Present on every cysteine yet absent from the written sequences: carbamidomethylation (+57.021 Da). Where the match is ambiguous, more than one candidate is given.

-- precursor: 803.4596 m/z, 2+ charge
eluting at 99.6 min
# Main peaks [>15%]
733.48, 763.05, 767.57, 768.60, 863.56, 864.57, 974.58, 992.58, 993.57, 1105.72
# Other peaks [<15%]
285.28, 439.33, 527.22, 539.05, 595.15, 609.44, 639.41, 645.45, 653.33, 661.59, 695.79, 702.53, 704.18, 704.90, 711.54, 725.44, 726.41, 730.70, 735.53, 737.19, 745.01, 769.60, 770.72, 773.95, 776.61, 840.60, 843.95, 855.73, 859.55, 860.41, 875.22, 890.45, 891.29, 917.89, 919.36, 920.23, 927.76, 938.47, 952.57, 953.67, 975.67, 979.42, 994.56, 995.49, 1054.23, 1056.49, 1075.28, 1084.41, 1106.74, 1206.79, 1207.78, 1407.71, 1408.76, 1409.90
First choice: VVSNTIEPLTLFHK[Label:13C(6)15N(2)] [99%]
Mods: a heavy SILAC label on K14
Chemical formula: C68[13C]6H120N16[15N]2O21
Backbone bonds with an ion: 8 of 13
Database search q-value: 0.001
From protein: Microtubule-associated protein 1A (MAP1A, P78559)
Residues: 179-192
Peak assignments:
863.56	y7
992.58	y8
864.57	y7 M+1
1105.72	y9
993.57	y8 M+1
974.58	y8-H2O
975.67	y8-H2O M+1
726.41	b7-NH3 or b13++
1106.74	y9 M+1
653.33	y5
725.44	b7-H2O
439.33	y3
1407.71	y12
1408.76	y12 M+1
953.67	b9
745.01	y13-H2O++
1206.79	y10
840.60	b8

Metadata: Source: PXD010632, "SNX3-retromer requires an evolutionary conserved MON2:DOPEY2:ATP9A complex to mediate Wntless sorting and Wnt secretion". The biological material was derived from Homo sapiens. The sample: strain: RPE-1; material: cell lysate; extract: GFP nanotrap immunoprecipitation; silac channels: GFP (light), GFP-SNX3 (medium), GFP-SNX12 (heavy). Digestion was done with trypsin. Instrument: LTQ Orbitrap Velos; fragmentation: CID. The fragment scans are low resolution (about ±0.5 m/z).